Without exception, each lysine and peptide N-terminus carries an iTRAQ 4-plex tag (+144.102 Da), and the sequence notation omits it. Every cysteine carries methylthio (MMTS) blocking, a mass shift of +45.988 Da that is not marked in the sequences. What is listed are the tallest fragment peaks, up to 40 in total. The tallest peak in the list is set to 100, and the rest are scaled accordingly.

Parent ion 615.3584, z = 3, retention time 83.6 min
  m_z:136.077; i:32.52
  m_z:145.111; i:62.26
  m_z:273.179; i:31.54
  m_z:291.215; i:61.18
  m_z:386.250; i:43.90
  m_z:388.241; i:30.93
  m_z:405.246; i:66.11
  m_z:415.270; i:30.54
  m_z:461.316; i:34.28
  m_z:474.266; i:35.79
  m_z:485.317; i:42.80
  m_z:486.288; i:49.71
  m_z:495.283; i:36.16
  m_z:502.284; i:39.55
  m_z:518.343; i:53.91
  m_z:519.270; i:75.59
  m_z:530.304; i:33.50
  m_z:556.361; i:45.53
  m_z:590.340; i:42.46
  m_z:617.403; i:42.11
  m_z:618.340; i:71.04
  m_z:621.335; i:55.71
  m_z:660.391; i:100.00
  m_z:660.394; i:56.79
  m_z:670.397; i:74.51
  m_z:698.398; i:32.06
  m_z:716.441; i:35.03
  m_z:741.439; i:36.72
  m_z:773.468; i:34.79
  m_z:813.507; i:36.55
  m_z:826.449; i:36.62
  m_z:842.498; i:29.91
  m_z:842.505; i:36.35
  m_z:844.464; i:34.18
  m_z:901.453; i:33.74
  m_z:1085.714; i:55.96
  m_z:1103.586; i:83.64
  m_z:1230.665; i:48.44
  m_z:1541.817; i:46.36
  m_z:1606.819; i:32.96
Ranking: {"QIVANAGGEGSVVLNK": "99%"}
Molecular formula: C74[13C]6H138N22[15N]2O25; Precursor mass error: +6.9 ppm; Share of listed intensity explained: 28%; Backbone bonds with an ion: 9 of 15; Neutral mass: 1843.053 Da; Residues the ladder does not order: Q1-I2, E9-V12, L14-N15
Explained peaks:
  m_z:136.077; i:32.52; assignment:?
  m_z:145.111; i:62.26; assignment:?
  m_z:273.179; i:31.54; assignment:?
  m_z:291.215; i:61.18; assignment:y1
  m_z:386.250; i:43.90; assignment:b2
  m_z:388.241; i:30.93; assignment:?
  m_z:405.246; i:66.11; assignment:?
  m_z:415.270; i:30.54; assignment:?
  m_z:461.316; i:34.28; assignment:?
  m_z:474.266; i:35.79; assignment:?
  m_z:485.317; i:42.80; assignment:b3
  m_z:486.288; i:49.71; assignment:y8-H2O(2+)
  m_z:495.283; i:36.16; assignment:y8(2+)
  m_z:502.284; i:39.55; assignment:?
  m_z:518.343; i:53.91; assignment:y3
  m_z:519.270; i:75.59; assignment:?
  m_z:530.304; i:33.50; assignment:?
  m_z:556.361; i:45.53; assignment:b4
  m_z:590.340; i:42.46; assignment:?
  m_z:617.403; i:42.11; assignment:y4
  m_z:618.340; i:71.04; assignment:?
  m_z:621.335; i:55.71; assignment:?
  m_z:660.391; i:100.00; assignment:?
  m_z:660.394; i:56.79; assignment:?
  m_z:670.397; i:74.51; assignment:b5
  m_z:698.398; i:32.06; assignment:?
  m_z:716.441; i:35.03; assignment:?
  m_z:741.439; i:36.72; assignment:b6
  m_z:773.468; i:34.79; assignment:?
  m_z:813.507; i:36.55; assignment:?
  m_z:826.449; i:36.62; assignment:?
  m_z:842.498; i:29.91; assignment:?
  m_z:842.505; i:36.35; assignment:y7-H2O
  m_z:844.464; i:34.18; assignment:?
  m_z:901.453; i:33.74; assignment:?
  m_z:1085.714; i:55.96; assignment:?
  m_z:1103.586; i:83.64; assignment:?
  m_z:1230.665; i:48.44; assignment:?
  m_z:1541.817; i:46.36; assignment:?
  m_z:1606.819; i:32.96; assignment:?
Probably mixed in: AKGDLSENAEYDAAKEQQAFIEGR [z=5] - 474.266 -> y4, 621.335 -> y5, 660.391 -> b4, 773.468 -> b5, 1103.586 -> b8, 1606.819 -> y13

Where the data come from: The origin of the sample is Acidithiobacillus ferrooxidans ATCC 53993. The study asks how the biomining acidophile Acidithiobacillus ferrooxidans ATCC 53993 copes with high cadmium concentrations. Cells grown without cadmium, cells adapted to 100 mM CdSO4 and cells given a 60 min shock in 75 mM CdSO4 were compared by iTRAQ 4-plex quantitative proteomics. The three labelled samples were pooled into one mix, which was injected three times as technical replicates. Conditions of this sample: strain: ATCC 53993; material: cells; itraq mix: control (114), adapted to 100 mM CdSO4 (115), 60 min shock in 75 mM CdSO4 (116). Peptides were produced with trypsin as the protease. Analysis was carried out on TripleTOF 5600.